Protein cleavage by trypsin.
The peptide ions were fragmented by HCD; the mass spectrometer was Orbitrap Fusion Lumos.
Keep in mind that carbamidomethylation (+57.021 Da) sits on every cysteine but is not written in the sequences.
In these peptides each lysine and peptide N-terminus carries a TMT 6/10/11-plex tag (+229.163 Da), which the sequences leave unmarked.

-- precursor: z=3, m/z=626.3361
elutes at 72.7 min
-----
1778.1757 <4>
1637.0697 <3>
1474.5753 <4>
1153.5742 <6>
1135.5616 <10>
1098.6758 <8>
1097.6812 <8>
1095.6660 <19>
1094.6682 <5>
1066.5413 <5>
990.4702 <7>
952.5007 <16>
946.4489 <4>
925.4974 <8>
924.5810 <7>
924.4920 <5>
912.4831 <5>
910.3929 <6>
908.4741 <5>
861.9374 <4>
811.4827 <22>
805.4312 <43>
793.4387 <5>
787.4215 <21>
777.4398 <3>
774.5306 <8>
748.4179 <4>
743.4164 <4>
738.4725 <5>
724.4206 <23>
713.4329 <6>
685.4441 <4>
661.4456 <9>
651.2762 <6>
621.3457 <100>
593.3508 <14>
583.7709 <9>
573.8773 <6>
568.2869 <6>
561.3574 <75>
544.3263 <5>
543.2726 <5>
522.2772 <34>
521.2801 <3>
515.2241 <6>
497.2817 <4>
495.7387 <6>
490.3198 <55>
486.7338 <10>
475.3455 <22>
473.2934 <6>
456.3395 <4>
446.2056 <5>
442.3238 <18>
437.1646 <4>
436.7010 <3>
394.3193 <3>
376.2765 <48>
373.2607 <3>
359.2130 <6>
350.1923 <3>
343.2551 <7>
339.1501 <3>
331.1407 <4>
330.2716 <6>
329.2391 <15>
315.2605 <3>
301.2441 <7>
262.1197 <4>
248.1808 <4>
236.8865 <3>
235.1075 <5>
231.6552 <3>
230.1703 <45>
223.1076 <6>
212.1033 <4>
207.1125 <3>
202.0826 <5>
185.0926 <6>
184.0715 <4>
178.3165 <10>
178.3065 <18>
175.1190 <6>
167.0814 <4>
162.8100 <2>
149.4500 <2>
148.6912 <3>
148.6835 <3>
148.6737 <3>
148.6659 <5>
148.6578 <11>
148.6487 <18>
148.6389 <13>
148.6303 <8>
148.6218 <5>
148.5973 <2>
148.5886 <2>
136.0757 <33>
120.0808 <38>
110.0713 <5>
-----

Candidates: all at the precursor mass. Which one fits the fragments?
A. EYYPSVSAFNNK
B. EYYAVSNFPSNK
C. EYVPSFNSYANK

EYVPSFNSYANK (C). b and y ions matched in the spectrum: 4 for A, 4 for B and 12 for C.

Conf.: 0.99
Peak labels: {"imm(F)": 120.0808, "imm(Y)": 136.0757, "int. PS-H2O": 167.0814, "int. NS-H2O": 184.0715, "int. PS": 185.0926, "int. NS": 202.0826, "int. SF-CO": 207.1125, "intact tag": 230.1703, "int. SF": 235.1075, "int. FN": 262.1197, "b1+": 359.2130, "y1+": 376.2765, "int. PSFN": 446.2056, "y2-NH3+": 473.2934, "y2+": 490.3198, "b2+": 522.2772, "y3-NH3+": 544.3263, "y3+": 561.3574, "a3+": 593.3508, "b3+": 621.3457, "y4+": 724.4206, "a5+": 777.4398, "b5-H2O+": 787.4215, "y5-H2O+": 793.4387, "b5+": 805.4312, "y6-NH3+": 908.4741, "y6+": 925.4974, "b6+": 952.5007, "b7+": 1066.5413, "b8-H2O+": 1135.5616, "b8+": 1153.5742}